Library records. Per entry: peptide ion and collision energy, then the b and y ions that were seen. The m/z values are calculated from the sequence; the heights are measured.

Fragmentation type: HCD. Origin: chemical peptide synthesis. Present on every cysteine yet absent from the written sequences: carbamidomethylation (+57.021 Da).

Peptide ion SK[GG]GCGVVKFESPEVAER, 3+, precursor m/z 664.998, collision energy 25
175.119, 2 = y1
330.177, 15 = b2
350.685, 9 = y6(2+)
375.199, 2 = y3
387.199, 2 = b3
394.201, 4 = y7(2+)
474.267, 3 = y4
532.256, 2 = y9(2+)
539.279, 6 = b9(2+)
547.229, 2 = b4
596.304, 13 = y10(2+)
603.310, 3 = y5
603.800, 12 = b10(2+)
645.838, 9 = y11(2+)
647.316, 16 = b11(2+)
695.372, 1 = y12(2+)
700.362, 27 = y6
703.319, 9 = b6
723.883, 6 = y13(2+)
760.364, 1 = b13(2+)
787.394, 25 = y7
802.388, 17 = b7
803.898, 9 = y14(2+)
809.898, 1 = b14(2+)
832.409, 100 = y15(2+)
916.437, 15 = y8
930.483, 2 = b8
1063.505, 16 = y9
1191.600, 3 = y10
1206.594, 1 = b10
1290.669, 1 = y11
1293.626, 2 = b11

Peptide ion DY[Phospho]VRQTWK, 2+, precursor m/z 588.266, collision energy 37
147.113, 99 = y1
333.192, 48 = y2
359.064, 100 = b2
359.703, 2 = y5(2+)
371.650, 17 = b5(2+)
409.238, 11 = y6(2+)
422.173, 7 = b6(2+)
434.240, 12 = y3
458.132, 15 = b3
530.752, 15 = y7(2+)
562.298, 8 = y4
614.233, 58 = b4
718.399, 34 = y5
742.292, 57 = b5
817.468, 33 = y6
843.340, 53 = b6
1029.419, 18 = b7

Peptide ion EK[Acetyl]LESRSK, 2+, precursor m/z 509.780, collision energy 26
147.113, 81 = y1
300.155, 33 = b2
445.259, 28 = y7(2+)
477.278, 42 = y4
606.321, 57 = y5
719.405, 100 = y6

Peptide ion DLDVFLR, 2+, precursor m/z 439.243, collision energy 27
175.119, 7 = y1
229.118, 20 = b2
288.203, 4 = y2
344.145, 15 = b3
435.271, 27 = y3
534.340, 28 = y4
649.367, 100 = y5

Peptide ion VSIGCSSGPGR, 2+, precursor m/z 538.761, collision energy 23
175.119, 2 = y1
187.108, 23 = b2
300.192, 4 = b3
329.193, 7 = y3
357.213, 10 = b4
360.658, 5 = y7(2+)
386.215, 15 = y4
389.169, 3 = y8(2+)
445.711, 100 = y9(2+)
473.247, 13 = y5
489.227, 34 = y10(2+)
517.244, 5 = b5
560.279, 28 = y6
691.308, 3 = b7
720.309, 24 = y7
748.329, 3 = b8
777.331, 94 = y8
890.415, 30 = y9
902.404, 1 = b10
977.447, 13 = y10

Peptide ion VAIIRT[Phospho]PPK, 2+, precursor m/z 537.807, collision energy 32
147.113, 7 = y1
171.113, 26 = b2
244.166, 13 = y2
284.197, 7 = b3
341.218, 54 = y3
367.702, 1 = b6(2+)
396.212, 100 = y6(2+)
452.754, 9 = y7(2+)
553.382, 4 = b5
678.333, 5 = y5
734.396, 10 = b6
791.418, 95 = y6
904.502, 6 = y7
975.539, 4 = y8

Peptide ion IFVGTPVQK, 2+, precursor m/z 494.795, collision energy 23
147.113, 3 = y1
261.160, 61 = b2
275.171, 1 = y2
360.228, 8 = b3
364.719, 4 = y7(2+)
417.250, 2 = b4
438.253, 6 = y8(2+)
471.293, 9 = y4
518.297, 1 = b5
572.340, 4 = y5
629.362, 48 = y6
728.430, 100 = y7
842.477, 1 = b8
875.499, 16 = y8

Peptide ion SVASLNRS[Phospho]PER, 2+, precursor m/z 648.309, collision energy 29
175.119, 44 = y1
187.108, 21 = b2
345.177, 5 = b4
401.214, 100 = y3
419.682, 6 = y6(2+)
476.224, 5 = y7(2+)
519.740, 5 = y8(2+)
555.259, 18 = y9(2+)
728.405, 6 = b7
838.357, 6 = y6
895.403, 28 = b8
1109.510, 9 = y9
1121.499, 10 = b10

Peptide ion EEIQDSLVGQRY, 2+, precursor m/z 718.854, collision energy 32
182.081, 1 = y1
259.092, 70 = b2
338.182, 12 = y2
372.177, 7 = b3
466.241, 8 = y3
500.235, 2 = b4
523.262, 100 = y4
533.270, 2 = y9(2+)
589.812, 1 = y10(2+)
615.262, 2 = b5
622.331, 52 = y5
702.294, 2 = b6
735.415, 22 = y6
822.447, 52 = y7
937.474, 65 = y8
1065.532, 46 = y9
1178.616, 12 = y10